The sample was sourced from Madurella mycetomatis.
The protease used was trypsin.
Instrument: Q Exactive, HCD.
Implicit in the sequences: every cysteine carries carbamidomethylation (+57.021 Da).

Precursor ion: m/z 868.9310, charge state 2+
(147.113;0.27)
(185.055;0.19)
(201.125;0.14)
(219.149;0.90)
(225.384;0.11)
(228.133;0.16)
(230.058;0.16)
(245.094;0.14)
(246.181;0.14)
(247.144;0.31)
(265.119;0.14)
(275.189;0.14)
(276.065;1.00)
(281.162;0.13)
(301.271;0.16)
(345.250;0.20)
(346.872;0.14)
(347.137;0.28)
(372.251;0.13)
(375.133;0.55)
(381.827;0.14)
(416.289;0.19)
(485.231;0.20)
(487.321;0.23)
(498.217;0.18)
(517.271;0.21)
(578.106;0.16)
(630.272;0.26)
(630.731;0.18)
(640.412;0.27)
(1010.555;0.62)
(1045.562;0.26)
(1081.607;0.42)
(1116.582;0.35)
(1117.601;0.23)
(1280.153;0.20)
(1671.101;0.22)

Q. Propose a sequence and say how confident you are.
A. FVCDVADTDNIAAVVK, confident

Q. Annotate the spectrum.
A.
* 147.113 = y1
* 219.149 = a2
* 246.181 = y2
* 247.144 = b2
* 345.250 = y3
* 375.133 = int VCD
* 416.289 = y4
* 487.321 = y5
* 1045.562 = y10
* 1116.582 = y11

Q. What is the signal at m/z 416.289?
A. m/z 416.289, ion y4, the last 4 residues (AVVK), charge 1+.

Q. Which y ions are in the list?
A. y1, y2, y3, y4, y5, y10 and y11.